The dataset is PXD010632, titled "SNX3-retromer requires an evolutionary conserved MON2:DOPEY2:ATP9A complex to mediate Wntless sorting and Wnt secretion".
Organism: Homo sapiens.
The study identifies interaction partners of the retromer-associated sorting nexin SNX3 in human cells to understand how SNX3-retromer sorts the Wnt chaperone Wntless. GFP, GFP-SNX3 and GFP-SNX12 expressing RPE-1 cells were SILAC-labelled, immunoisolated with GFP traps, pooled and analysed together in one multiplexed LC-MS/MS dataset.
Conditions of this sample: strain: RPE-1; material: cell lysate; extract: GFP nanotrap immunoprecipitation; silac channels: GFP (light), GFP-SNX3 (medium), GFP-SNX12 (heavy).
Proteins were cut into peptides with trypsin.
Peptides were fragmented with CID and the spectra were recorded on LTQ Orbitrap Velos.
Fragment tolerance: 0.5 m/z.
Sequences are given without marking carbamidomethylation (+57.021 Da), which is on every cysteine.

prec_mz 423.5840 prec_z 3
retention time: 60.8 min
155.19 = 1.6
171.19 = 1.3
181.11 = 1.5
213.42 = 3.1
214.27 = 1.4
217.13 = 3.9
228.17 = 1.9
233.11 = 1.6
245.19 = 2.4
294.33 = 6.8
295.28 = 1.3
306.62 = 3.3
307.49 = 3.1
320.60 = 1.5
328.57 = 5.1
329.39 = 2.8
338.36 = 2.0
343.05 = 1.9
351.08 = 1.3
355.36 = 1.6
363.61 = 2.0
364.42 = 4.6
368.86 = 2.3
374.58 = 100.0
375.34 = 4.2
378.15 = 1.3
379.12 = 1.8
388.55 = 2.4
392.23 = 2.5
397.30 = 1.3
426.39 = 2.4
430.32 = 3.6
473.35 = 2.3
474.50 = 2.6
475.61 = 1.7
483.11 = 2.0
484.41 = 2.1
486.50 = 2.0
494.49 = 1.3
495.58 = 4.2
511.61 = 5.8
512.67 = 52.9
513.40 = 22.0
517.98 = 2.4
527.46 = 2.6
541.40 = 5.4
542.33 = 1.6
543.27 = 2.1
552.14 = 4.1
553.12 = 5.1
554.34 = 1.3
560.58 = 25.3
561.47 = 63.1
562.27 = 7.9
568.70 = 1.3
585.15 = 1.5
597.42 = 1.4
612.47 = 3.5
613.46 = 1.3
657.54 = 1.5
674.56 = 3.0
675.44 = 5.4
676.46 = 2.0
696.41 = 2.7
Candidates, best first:
1) FPGQLNADLR[+6.0201]K[+4.0251] (confidence 99%)
Elemental formula: C50[13C]6H87[2H]4N17O16 | Intensity explained: 58% | Cleavages seen: 8 of 10 | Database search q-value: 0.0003 | Precursor neutral mass: 1267.730 Da | Stretches of unproven order: L9-K11
Labelled peaks: 426.39: y3, 541.40: y4, 612.47: y5, 484.41: y8(2+), 512.67: y9(2+), 561.47: y10(2+), 374.58: y10(3+), 245.19: b2, 430.32: b4, 543.27: b5, 217.13: a2, 542.33: y4 iso1, 613.46: y5 iso1